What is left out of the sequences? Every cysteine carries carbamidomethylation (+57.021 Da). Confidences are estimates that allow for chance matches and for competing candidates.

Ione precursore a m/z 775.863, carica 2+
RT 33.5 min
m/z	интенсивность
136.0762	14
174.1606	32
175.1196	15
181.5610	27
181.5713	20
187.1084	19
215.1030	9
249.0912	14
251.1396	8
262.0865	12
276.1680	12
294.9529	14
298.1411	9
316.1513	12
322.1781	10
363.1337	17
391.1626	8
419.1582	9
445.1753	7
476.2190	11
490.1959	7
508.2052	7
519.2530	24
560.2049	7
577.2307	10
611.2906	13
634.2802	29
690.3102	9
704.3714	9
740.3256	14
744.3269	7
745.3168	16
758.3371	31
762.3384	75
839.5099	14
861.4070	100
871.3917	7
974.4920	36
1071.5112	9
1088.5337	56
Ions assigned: 175.1196 [y1 +R] | 276.1680 [y2 +T] | 519.2530 [y4 +NE] | 634.2802 [y5 +D] | 762.3384 [y6 +Q] | 861.4070 [y7 +V] | 974.4920 [y8 +L] | 1088.5337 [y9 +N] | 215.1030 [b2 +DV] | 316.1513 [b3 +T] | 577.2307 [b5 +M(+15.99)N] | 690.3102 [b6 +L] | 744.3269 [y6-H2O] | 745.3168 [y6-NH3] | 1071.5112 [y9-NH3] | 298.1411 [b3-H2O] | 445.1753 [b4-H2O] | 560.2049 [b5-NH3] | 187.1084 [a2] | 249.0912 [int TM(+15.99)] | 262.0865 [int M(+15.99)N] | 363.1337 [int TM(+15.99)N] | 476.2190 [int TM(+15.99)NL]
Likeliest peptide: DVTM(+15.99)NLVQDNETR, 99%
Mods: oxidation on M4 | Chemical formula: C61H103N19O26S | Monoisotopic mass: 1549.7042 Da | Cleavages seen: 10 of 12 | Observed mass: 1549.711 Da | Order taken from the database: D1-V2, N10-E11

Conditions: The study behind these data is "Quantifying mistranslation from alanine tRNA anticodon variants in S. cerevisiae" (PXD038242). This one is from Saccharomyces cerevisiae. Sample conditions: material: cells; medium: medium lacking leucine and uracil. Proteolysis was carried out with trypsin. Acquired on Orbitrap Eclipse with HCD.